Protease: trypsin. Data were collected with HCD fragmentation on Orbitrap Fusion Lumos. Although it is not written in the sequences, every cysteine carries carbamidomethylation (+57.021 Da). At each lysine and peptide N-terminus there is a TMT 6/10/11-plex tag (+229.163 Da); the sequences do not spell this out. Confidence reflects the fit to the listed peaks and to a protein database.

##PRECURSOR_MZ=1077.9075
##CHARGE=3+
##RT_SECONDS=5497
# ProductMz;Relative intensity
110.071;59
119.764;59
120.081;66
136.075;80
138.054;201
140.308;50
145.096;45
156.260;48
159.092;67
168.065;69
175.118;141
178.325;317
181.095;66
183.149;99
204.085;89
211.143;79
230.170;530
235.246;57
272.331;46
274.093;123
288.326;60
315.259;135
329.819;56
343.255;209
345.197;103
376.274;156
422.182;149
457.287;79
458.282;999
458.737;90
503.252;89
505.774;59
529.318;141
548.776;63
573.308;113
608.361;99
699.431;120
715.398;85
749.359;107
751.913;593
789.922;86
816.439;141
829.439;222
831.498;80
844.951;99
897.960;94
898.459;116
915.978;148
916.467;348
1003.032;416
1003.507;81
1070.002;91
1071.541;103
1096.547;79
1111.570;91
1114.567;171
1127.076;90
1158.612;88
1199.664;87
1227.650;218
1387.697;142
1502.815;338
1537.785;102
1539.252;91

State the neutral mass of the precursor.
The neutral mass is 3230.701 Da, from (m/z − 1.00728) × 3.

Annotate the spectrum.
y1 = 175.118, y3 = 422.182, y6 = 749.359, y11 = 1502.815, y11 2+ = 751.913, y12 2+ = 816.439, y13 2+ = 897.960, y15 2+ = 1003.032, y18 2+ = 1158.612, y22 2+ = 1387.697, b1 = 343.255, b2 = 458.282, b3 = 529.318, b4 = 715.398, b5 = 829.439, b6 = 916.467, b8 = 1114.567, b9 = 1227.650, b6-H2O = 898.459, b8-H2O = 1096.547, a1 = 315.259, a9 = 1199.664, int LP-CO = 183.149, int LP = 211.143, int PIYE = 503.252, Imm-Y = 136.075, Imm-W = 159.092, tag ion = 230.170

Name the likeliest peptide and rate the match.
IN(deam)AWNSPTLPIYEPGLKEVVESCR (0.99)

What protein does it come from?
UDP-glucose 6-dehydrogenase (UGDH, O60701), residues 42 to 65.

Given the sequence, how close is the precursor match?
The calculated m/z comes out at 1077.9090, for an error of -1.4 ppm.

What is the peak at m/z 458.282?
For m/z 458.282, the assignment is b2: the first 2 residues (IN), charge 1+.